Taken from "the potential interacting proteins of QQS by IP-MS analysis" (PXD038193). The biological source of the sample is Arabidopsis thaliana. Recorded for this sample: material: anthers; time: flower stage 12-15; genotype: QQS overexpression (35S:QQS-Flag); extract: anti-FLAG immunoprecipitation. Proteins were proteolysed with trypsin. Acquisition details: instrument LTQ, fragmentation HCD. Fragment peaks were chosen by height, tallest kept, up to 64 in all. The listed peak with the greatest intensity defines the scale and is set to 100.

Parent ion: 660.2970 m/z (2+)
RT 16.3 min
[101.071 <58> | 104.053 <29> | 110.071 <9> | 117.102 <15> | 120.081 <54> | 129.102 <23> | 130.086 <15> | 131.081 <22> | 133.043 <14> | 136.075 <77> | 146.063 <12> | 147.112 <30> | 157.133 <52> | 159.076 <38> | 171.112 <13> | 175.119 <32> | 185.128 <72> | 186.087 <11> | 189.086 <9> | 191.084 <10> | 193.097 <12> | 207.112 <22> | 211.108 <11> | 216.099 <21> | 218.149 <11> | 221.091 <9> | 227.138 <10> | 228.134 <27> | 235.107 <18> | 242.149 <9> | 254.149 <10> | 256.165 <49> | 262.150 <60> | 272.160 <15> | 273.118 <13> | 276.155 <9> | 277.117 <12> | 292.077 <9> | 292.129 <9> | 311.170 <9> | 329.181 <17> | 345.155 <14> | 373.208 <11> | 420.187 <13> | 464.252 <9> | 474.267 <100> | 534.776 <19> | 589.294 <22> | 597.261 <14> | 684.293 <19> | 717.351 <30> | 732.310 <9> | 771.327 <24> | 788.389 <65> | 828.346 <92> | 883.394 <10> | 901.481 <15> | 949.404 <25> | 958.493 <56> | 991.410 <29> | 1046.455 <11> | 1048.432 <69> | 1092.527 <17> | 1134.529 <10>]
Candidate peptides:
1. SALGYGSSGYDSR (99%)
Formula: C55H82N16O22; Theoretical neutral mass: 1318.5790 Da; Share of listed intensity explained: 33%; Neutral mass: 1318.579 Da; Order taken from the database: S1-A2, G9-D11
Annotation:
[101.071 <58> [none] | 104.053 <29> [none] | 110.071 <9> [none] | 117.102 <15> [none] | 120.081 <54> [none] | 129.102 <23> [none] | 130.086 <15> [none] | 131.081 <22> [a(2)] | 133.043 <14> [none] | 136.075 <77> [Y immonium] | 146.063 <12> [none] | 147.112 <30> [none] | 157.133 <52> [none] | 159.076 <38> [b(2)] | 171.112 <13> [none] | 175.119 <32> [y(1)] | 185.128 <72> [none] | 186.087 <11> [none] | 189.086 <9> [none] | 191.084 <10> [none] | 193.097 <12> [none] | 207.112 <22> [none] | 211.108 <11> [none] | 216.099 <21> [none] | 218.149 <11> [none] | 221.091 <9> [none] | 227.138 <10> [none] | 228.134 <27> [none] | 235.107 <18> [none] | 242.149 <9> [ALG internal] | 254.149 <10> [b(3)-H2O] | 256.165 <49> [none] | 262.150 <60> [y(2)] | 272.160 <15> [b(3)] | 273.118 <13> [none] | 276.155 <9> [none] | 277.117 <12> [none] | 292.077 <9> [none] | 292.129 <9> [none] | 311.170 <9> [b(4)-H2O] | 329.181 <17> [b(4)] | 345.155 <14> [none] | 373.208 <11> [none] | 420.187 <13> [none] | 464.252 <9> [none] | 474.267 <100> [none] | 534.776 <19> [none] | 589.294 <22> [none] | 597.261 <14> [y(5)] | 684.293 <19> [y(6)] | 717.351 <30> [none] | 732.310 <9> [none] | 771.327 <24> [y(7)] | 788.389 <65> [none] | 828.346 <92> [y(8)] | 883.394 <10> [none] | 901.481 <15> [none] | 949.404 <25> [none] | 958.493 <56> [none] | 991.410 <29> [y(9)] | 1046.455 <11> [none] | 1048.432 <69> [y(10)] | 1092.527 <17> [none] | 1134.529 <10> [none]]
Likely also present: FSQGLAQDPTTR/2 at m/z 660.83, with 235.107 b(2) | 420.187 b(4) | 474.267 y(4) | 589.294 y(5) | 717.351 y(6) | 788.389 y(7) | 958.493 y(9)